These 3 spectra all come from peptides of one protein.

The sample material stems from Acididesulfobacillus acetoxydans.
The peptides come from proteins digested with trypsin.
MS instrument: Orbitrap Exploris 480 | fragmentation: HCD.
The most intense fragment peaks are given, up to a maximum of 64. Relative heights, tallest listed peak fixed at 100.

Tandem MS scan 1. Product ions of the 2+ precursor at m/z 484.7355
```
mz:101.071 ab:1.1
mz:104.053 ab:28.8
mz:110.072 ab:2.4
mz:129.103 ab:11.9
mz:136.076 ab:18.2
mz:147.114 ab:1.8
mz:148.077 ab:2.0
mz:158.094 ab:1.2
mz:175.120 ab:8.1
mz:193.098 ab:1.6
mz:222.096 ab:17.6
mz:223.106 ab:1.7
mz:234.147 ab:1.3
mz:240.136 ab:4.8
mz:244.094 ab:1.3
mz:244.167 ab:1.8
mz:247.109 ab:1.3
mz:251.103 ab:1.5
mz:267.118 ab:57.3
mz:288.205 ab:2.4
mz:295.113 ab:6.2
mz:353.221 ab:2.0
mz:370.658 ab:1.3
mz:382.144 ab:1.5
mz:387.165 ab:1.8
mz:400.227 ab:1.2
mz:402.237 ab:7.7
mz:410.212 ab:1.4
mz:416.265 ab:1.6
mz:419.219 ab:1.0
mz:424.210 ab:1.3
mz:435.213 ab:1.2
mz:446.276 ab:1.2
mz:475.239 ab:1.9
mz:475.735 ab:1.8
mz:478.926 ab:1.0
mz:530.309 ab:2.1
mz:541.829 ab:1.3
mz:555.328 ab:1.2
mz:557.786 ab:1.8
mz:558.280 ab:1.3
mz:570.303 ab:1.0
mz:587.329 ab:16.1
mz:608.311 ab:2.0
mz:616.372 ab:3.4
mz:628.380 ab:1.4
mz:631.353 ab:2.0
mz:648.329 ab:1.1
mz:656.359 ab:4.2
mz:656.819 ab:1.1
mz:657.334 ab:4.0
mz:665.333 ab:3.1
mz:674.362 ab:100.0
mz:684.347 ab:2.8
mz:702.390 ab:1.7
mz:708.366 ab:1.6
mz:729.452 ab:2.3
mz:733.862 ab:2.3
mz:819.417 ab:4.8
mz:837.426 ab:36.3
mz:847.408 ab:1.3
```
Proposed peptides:
#1 MYSGNQLR (almost certain)
What each peak is:
```
mz:101.071 ab:1.1 "imm(Q)"
mz:104.053 ab:28.8 "imm(M)"
mz:110.072 ab:2.4 "?"
mz:129.103 ab:11.9 "?"
mz:136.076 ab:18.2 "imm(Y)"
mz:147.114 ab:1.8 "?"
mz:148.077 ab:2.0 "?"
mz:158.094 ab:1.2 "y1-NH3"
mz:175.120 ab:8.1 "y1"
mz:193.098 ab:1.6 "?"
mz:222.096 ab:17.6 "?"
mz:223.106 ab:1.7 "?"
mz:234.147 ab:1.3 "?"
mz:240.136 ab:4.8 "?"
mz:244.094 ab:1.3 "?"
mz:244.167 ab:1.8 "?"
mz:247.109 ab:1.3 "?"
mz:251.103 ab:1.5 "internal YS"
mz:267.118 ab:57.3 "a2"
mz:288.205 ab:2.4 "y2"
mz:295.113 ab:6.2 "b2"
mz:353.221 ab:2.0 "?"
mz:370.658 ab:1.3 "?"
mz:382.144 ab:1.5 "b3"
mz:387.165 ab:1.8 "internal SGNQ"
mz:400.227 ab:1.2 "?"
mz:402.237 ab:7.7 "?"
mz:410.212 ab:1.4 "y7-H2O²⁺"
mz:416.265 ab:1.6 "y3"
mz:419.219 ab:1.0 "y7²⁺"
mz:424.210 ab:1.3 "?"
mz:435.213 ab:1.2 "?"
mz:446.276 ab:1.2 "?"
mz:475.239 ab:1.9 "?"
mz:475.735 ab:1.8 "prec-H2O²⁺"
mz:478.926 ab:1.0 "?"
mz:530.309 ab:2.1 "y4"
mz:541.829 ab:1.3 "?"
mz:555.328 ab:1.2 "?"
mz:557.786 ab:1.8 "?"
mz:558.280 ab:1.3 "?"
mz:570.303 ab:1.0 "y5-NH3"
mz:587.329 ab:16.1 "y5"
mz:608.311 ab:2.0 "?"
mz:616.372 ab:3.4 "?"
mz:628.380 ab:1.4 "?"
mz:631.353 ab:2.0 "?"
mz:648.329 ab:1.1 "?"
mz:656.359 ab:4.2 "?"
mz:656.819 ab:1.1 "?"
mz:657.334 ab:4.0 "y6-NH3"
mz:665.333 ab:3.1 "?"
mz:674.362 ab:100.0 "y6"
mz:684.347 ab:2.8 "?"
mz:702.390 ab:1.7 "?"
mz:708.366 ab:1.6 "?"
mz:729.452 ab:2.3 "?"
mz:733.862 ab:2.3 "?"
mz:819.417 ab:4.8 "y7-H2O"
mz:837.426 ab:36.3 "y7"
mz:847.408 ab:1.3 "?"
```
Probably mixed in: RVLEGTPAGQTVAR, 3+, precursor 485.61. Ions: 446.28 -> y4; 555.33 -> b5; 631.35 -> y6; 702.39 -> y7

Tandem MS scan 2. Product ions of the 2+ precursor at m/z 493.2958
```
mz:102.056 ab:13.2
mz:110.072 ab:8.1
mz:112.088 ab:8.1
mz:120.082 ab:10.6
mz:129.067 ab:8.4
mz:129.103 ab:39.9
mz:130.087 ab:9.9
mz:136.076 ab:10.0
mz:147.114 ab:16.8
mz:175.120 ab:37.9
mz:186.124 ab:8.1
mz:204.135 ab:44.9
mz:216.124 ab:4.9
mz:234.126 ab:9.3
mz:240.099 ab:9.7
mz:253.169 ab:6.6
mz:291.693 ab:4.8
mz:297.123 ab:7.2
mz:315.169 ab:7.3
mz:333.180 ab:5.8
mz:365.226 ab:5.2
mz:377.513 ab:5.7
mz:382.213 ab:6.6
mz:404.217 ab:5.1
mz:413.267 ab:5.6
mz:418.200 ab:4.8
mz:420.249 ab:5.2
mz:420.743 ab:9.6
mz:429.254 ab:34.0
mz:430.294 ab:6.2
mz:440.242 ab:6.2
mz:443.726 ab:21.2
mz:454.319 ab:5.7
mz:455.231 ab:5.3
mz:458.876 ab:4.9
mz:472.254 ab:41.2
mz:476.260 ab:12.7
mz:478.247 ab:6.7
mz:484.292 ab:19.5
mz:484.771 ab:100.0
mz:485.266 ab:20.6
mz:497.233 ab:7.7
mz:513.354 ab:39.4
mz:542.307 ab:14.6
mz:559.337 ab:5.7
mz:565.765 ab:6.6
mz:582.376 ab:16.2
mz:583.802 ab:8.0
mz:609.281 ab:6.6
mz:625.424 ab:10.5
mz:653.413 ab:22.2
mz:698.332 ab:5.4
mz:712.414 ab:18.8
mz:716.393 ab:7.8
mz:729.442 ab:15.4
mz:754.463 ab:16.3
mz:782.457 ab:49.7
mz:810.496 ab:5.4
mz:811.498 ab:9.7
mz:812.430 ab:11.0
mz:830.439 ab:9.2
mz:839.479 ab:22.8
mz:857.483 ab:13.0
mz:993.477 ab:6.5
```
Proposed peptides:
#1 IRALQAEGK (almost certain)
What each peak is:
```
mz:102.056 ab:13.2 "imm(E)"
mz:110.072 ab:8.1 "?"
mz:112.088 ab:8.1 "imm(R-NH3)"
mz:120.082 ab:10.6 "?"
mz:129.067 ab:8.4 "?"
mz:129.103 ab:39.9 "y1-H2O"
mz:130.087 ab:9.9 "y1-NH3"
mz:136.076 ab:10.0 "?"
mz:147.114 ab:16.8 "y1"
mz:175.120 ab:37.9 "?"
mz:186.124 ab:8.1 "y2-H2O"
mz:204.135 ab:44.9 "y2"
mz:216.124 ab:4.9 "?"
mz:234.126 ab:9.3 "?"
mz:240.099 ab:9.7 "?"
mz:253.169 ab:6.6 "b2-NH3"
mz:291.693 ab:4.8 "b5²⁺"
mz:297.123 ab:7.2 "?"
mz:315.169 ab:7.3 "y3-H2O"
mz:333.180 ab:5.8 "y3"
mz:365.226 ab:5.2 "?"
mz:377.513 ab:5.7 "?"
mz:382.213 ab:6.6 "?"
mz:404.217 ab:5.1 "y4"
mz:413.267 ab:5.6 "?"
mz:418.200 ab:4.8 "?"
mz:420.249 ab:5.2 "?"
mz:420.743 ab:9.6 "?"
mz:429.254 ab:34.0 "?"
mz:430.294 ab:6.2 "?"
mz:440.242 ab:6.2 "?"
mz:443.726 ab:21.2 "?"
mz:454.319 ab:5.7 "b4"
mz:455.231 ab:5.3 "?"
mz:458.876 ab:4.9 "?"
mz:472.254 ab:41.2 "?"
mz:476.260 ab:12.7 "?"
mz:478.247 ab:6.7 "?"
mz:484.292 ab:19.5 "prec-H2O²⁺"
mz:484.771 ab:100.0 "?"
mz:485.266 ab:20.6 "?"
mz:497.233 ab:7.7 "?"
mz:513.354 ab:39.4 "?"
mz:542.307 ab:14.6 "?"
mz:559.337 ab:5.7 "?"
mz:565.765 ab:6.6 "?"
mz:582.376 ab:16.2 "b5"
mz:583.802 ab:8.0 "?"
mz:609.281 ab:6.6 "?"
mz:625.424 ab:10.5 "?"
mz:653.413 ab:22.2 "b6"
mz:698.332 ab:5.4 "?"
mz:712.414 ab:18.8 "?"
mz:716.393 ab:7.8 "y7"
mz:729.442 ab:15.4 "?"
mz:754.463 ab:16.3 "a7"
mz:782.457 ab:49.7 "b7"
mz:810.496 ab:5.4 "?"
mz:811.498 ab:9.7 "?"
mz:812.430 ab:11.0 "?"
mz:830.439 ab:9.2 "?"
mz:839.479 ab:22.8 "b8"
mz:857.483 ab:13.0 "?"
mz:993.477 ab:6.5 "?"
```

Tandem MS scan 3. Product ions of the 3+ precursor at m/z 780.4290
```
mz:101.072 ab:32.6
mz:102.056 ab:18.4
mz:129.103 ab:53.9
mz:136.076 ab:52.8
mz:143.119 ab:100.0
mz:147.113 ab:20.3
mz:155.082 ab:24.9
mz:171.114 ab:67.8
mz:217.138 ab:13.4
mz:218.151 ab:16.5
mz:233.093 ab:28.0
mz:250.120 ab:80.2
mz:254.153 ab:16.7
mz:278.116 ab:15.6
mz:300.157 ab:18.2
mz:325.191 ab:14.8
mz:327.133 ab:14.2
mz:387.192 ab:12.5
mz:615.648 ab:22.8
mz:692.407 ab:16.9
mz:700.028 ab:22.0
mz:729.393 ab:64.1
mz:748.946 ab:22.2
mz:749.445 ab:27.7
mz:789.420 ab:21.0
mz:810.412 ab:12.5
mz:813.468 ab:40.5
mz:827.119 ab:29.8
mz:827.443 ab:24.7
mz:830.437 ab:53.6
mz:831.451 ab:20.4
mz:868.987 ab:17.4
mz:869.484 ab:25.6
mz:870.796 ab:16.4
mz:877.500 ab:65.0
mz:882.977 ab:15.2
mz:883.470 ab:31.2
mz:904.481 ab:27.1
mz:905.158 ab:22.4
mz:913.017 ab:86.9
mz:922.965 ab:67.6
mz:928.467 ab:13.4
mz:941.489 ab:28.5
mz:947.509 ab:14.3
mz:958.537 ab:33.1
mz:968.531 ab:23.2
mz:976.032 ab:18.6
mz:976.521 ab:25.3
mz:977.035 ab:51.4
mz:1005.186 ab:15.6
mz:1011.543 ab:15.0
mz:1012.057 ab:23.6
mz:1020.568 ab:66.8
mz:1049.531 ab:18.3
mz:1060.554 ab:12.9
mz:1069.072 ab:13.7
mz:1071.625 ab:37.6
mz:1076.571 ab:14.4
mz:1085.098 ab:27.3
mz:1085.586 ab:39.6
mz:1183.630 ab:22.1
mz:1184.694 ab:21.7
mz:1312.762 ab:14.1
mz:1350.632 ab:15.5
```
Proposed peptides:
#1 GLESQAQELAQILKTPASEVAR (almost certain)
What each peak is:
```
mz:101.072 ab:32.6 "imm(Q)"
mz:102.056 ab:18.4 "imm(E)"
mz:129.103 ab:53.9 "?"
mz:136.076 ab:52.8 "?"
mz:143.119 ab:100.0 "a2"
mz:147.113 ab:20.3 "?"
mz:155.082 ab:24.9 "?"
mz:171.114 ab:67.8 "b2"
mz:217.138 ab:13.4 "?"
mz:218.151 ab:16.5 "?"
mz:233.093 ab:28.0 "?"
mz:250.120 ab:80.2 "?"
mz:254.153 ab:16.7 "?"
mz:278.116 ab:15.6 "?"
mz:300.157 ab:18.2 "b3"
mz:325.191 ab:14.8 "?"
mz:327.133 ab:14.2 "?"
mz:387.192 ab:12.5 "b4"
mz:615.648 ab:22.8 "?"
mz:692.407 ab:16.9 "y13²⁺"
mz:700.028 ab:22.0 "?"
mz:729.393 ab:64.1 "y7"
mz:748.946 ab:22.2 "y14²⁺"
mz:749.445 ab:27.7 "y14²⁺ M+1"
mz:789.420 ab:21.0 "?"
mz:810.412 ab:12.5 "?"
mz:813.468 ab:40.5 "y15²⁺"
mz:827.119 ab:29.8 "?"
mz:827.443 ab:24.7 "?"
mz:830.437 ab:53.6 "y8"
mz:831.451 ab:20.4 "?"
mz:868.987 ab:17.4 "y16-NH3²⁺"
mz:869.484 ab:25.6 "y16-NH3²⁺ M+1"
mz:870.796 ab:16.4 "?"
mz:877.500 ab:65.0 "y16²⁺"
mz:882.977 ab:15.2 "?"
mz:883.470 ab:31.2 "?"
mz:904.481 ab:27.1 "?"
mz:905.158 ab:22.4 "?"
mz:913.017 ab:86.9 "y17²⁺"
mz:922.965 ab:67.6 "?"
mz:928.467 ab:13.4 "?"
mz:941.489 ab:28.5 "?"
mz:947.509 ab:14.3 "?"
mz:958.537 ab:33.1 "y9"
mz:968.531 ab:23.2 "y18-NH3²⁺"
mz:976.032 ab:18.6 "?"
mz:976.521 ab:25.3 "?"
mz:977.035 ab:51.4 "y18²⁺"
mz:1005.186 ab:15.6 "?"
mz:1011.543 ab:15.0 "?"
mz:1012.057 ab:23.6 "y19-NH3²⁺"
mz:1020.568 ab:66.8 "y19²⁺"
mz:1049.531 ab:18.3 "?"
mz:1060.554 ab:12.9 "?"
mz:1069.072 ab:13.7 "?"
mz:1071.625 ab:37.6 "y10"
mz:1076.571 ab:14.4 "y20-NH3²⁺"
mz:1085.098 ab:27.3 "y20²⁺"
mz:1085.586 ab:39.6 "?"
mz:1183.630 ab:22.1 "?"
mz:1184.694 ab:21.7 "y11"
mz:1312.762 ab:14.1 "y12"
mz:1350.632 ab:15.5 "?"
```

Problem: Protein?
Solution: Alanine--tRNA ligase (alaS, A0A8S0WYL7).

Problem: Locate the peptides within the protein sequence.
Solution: MYSGNQLR (1-8), IRALQAEGK (371-379), GLESQAQELAQILKTPASEVAR (708-729).

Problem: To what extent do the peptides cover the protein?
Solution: 4%, that is 39 of 875 residues.